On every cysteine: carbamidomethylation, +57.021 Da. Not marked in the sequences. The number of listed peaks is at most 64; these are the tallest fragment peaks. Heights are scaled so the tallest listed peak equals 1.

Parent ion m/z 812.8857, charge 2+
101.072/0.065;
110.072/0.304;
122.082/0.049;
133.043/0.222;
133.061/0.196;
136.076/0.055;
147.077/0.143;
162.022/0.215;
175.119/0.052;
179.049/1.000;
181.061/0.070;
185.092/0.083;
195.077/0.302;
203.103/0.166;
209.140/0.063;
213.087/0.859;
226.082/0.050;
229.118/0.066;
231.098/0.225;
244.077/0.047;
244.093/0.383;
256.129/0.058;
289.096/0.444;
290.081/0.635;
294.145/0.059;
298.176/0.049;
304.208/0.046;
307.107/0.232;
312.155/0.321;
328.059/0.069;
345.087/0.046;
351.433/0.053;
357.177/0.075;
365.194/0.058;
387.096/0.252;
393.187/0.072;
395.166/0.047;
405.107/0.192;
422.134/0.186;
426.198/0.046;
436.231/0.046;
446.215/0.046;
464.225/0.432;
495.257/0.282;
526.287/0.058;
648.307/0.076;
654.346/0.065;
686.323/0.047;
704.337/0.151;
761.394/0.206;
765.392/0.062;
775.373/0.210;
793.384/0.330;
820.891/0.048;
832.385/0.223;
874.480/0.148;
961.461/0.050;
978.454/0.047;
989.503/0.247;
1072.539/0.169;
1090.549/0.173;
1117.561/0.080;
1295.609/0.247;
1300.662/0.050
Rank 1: ETVPASHAPSLLDQC - 0.99
Modifications: only the fixed ones | Monoisotopic mass: 1623.7563 Da | Precursor mass error: +0.4 ppm | Bonds covered: 8 of 14 | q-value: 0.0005 | Protein match: Glutathione hydrolase 5 proenzyme (GGT5, P36269) | Position in protein: 111-125 | Organism: Homo sapiens | Stretches of unproven order: E1-T2, P4-A8, P9-S10
What each peak is:
- 179.049: y1
- 307.107: y2
- 422.134: y3
- 648.307: y5
- 832.385: y7
- 1295.609: y12
- 231.098: b2
- 793.384: b8
- 1090.549: b11
- 289.096: y2-18
- 290.081: y2-17
- 405.107: y3-17
- 213.087: b2-18
- 312.155: b3-18
- 704.337: b7-18
- 775.373: b8-18
- 1072.539: b11-18
- 1300.662: b13-18
- 203.103: a2
- 765.392: a8
- 185.092: internal PS
- 229.118: internal LD
- 244.093: internal DQ
- 256.129: internal PAS
- 298.176: internal TVP
- 357.177: internal LDQ
- 393.187: internal PASH
- 464.225: internal PASHA
- 526.287: internal PSLLD
- 654.346: internal PSLLDQ
- 101.072: immonium Q
- 110.072: immonium H
- 133.043: immonium C(cam)

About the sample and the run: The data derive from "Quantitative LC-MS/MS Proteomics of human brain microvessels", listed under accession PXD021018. Sample organism: Homo sapiens. Recorded for this sample: material: brain microvessels; extract: tryptic peptides (FASP). Protein cleavage by trypsin. The spectra come from Q Exactive HF, and fragmentation was by HCD.